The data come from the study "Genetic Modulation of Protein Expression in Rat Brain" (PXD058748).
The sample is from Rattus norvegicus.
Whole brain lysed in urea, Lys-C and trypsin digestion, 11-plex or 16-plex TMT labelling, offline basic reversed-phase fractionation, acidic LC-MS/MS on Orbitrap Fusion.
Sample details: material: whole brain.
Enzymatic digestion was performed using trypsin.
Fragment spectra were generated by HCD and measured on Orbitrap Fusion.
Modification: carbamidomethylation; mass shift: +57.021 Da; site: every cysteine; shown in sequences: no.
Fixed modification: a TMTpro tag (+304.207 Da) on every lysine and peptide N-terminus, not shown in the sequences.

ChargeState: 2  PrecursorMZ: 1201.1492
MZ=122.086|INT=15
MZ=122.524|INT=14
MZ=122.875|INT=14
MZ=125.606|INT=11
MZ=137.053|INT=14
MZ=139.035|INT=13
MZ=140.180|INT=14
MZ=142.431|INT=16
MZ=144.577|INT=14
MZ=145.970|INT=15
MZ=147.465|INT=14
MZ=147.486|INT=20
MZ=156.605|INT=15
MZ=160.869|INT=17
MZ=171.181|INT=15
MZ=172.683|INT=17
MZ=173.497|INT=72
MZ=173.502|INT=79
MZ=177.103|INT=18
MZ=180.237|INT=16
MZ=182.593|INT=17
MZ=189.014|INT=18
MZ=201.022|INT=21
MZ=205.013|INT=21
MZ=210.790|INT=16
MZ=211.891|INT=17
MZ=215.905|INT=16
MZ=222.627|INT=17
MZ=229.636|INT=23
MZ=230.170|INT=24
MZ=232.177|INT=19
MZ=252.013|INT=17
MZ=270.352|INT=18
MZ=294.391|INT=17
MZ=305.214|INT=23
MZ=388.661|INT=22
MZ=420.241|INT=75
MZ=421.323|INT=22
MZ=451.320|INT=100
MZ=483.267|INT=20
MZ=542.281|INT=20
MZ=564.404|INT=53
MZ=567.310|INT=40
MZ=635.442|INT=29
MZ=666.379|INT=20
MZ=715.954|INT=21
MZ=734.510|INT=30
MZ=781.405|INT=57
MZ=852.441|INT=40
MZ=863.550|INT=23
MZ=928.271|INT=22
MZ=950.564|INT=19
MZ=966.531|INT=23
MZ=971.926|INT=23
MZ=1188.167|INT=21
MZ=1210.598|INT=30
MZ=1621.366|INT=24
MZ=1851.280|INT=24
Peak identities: 451.32 y1, 564.40 y2, 635.44 y3, 734.51 y4, 863.55 y5, 420.24 b1, 567.31 b2, 666.38 b3, 781.41 b4, 852.44 b5, 305.21 cleaved tag
Candidates: {"DFVDALEDSLEEVALK": "very strong, 99%"}
PTMs: only the fixed ones; Monoisotopic mass: 2400.2921 Da; Precursor error: -3.4 ppm; Share of listed intensity explained: 34%; Bonds covered: 10 of 15; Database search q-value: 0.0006; From protein: Pre-B-cell leukemia transcription factor-interacting protein 1 (Pbxip1, A2VD12); Precursor neutral mass: 2400.284 Da